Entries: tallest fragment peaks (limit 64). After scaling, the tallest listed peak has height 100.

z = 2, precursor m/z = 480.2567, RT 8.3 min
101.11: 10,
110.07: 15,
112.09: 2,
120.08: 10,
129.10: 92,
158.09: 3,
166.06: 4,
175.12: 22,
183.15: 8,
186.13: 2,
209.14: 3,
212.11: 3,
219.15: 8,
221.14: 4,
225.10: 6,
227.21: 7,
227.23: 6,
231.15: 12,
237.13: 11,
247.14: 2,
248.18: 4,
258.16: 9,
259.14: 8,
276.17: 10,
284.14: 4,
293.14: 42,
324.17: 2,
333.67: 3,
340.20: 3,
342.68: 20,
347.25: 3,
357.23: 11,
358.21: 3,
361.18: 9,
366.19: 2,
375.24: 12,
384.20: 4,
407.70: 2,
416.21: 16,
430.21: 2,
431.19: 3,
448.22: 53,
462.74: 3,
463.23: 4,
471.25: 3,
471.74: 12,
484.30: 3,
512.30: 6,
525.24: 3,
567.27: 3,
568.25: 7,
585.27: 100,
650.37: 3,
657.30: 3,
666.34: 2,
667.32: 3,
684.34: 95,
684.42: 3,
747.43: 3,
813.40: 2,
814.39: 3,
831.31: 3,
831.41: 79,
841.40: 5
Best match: KFVHSGER 0.99
Calculated monoisotopic mass: 958.4985 Da
Bonds covered: 6 of 7
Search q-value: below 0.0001
Protein match: Transcription factor IIIA (gtf3ab, F1R8L4)
Ion assignments:
101.11: 10 a1,
110.07: 15 immonium H,
112.09: 2 immonium R-NH3,
120.08: 10 immonium F,
129.10: 92 unknown,
158.09: 3 y1-NH3,
166.06: 4 unknown,
175.12: 22 y1,
183.15: 8 unknown,
186.13: 2 unknown,
209.14: 3 internal VH-CO,
212.11: 3 unknown,
219.15: 8 internal FV-CO,
221.14: 4 unknown,
225.10: 6 internal HS,
227.21: 7 unknown,
227.23: 6 unknown,
231.15: 12 unknown,
237.13: 11 internal VH,
247.14: 2 internal FV,
248.18: 4 a2,
258.16: 9 b2-H2O,
259.14: 8 b2-NH3,
276.17: 10 b2,
284.14: 4 y5-H2O^2,
293.14: 42 y5^2,
324.17: 2 internal VHS,
333.67: 3 y6-H2O^2,
340.20: 3 unknown,
342.68: 20 y6^2,
347.25: 3 a3,
357.23: 11 b3-H2O,
358.21: 3 b3-NH3,
361.18: 9 y3,
366.19: 2 unknown,
375.24: 12 b3,
384.20: 4 internal FVH,
407.70: 2 unknown,
416.21: 16 y7^2,
430.21: 2 y4-H2O,
431.19: 3 y4-NH3,
448.22: 53 y4,
462.74: 3 unknown,
463.23: 4 unknown,
471.25: 3 prec-H2O^2,
471.74: 12 prec-NH3^2,
484.30: 3 a4,
512.30: 6 b4,
525.24: 3 unknown,
567.27: 3 y5-H2O,
568.25: 7 y5-NH3,
585.27: 100 y5,
650.37: 3 unknown,
657.30: 3 unknown,
666.34: 2 y6-H2O,
667.32: 3 y6-NH3,
684.34: 95 y6,
684.42: 3 unknown,
747.43: 3 unknown,
813.40: 2 y7-H2O,
814.39: 3 y7-NH3,
831.31: 3 unknown,
831.41: 79 y7,
841.40: 5 unknown

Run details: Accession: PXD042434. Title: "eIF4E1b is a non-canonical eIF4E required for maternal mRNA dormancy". Sample from Danio rerio. The protease used was trypsin. Fragmentation method: HCD.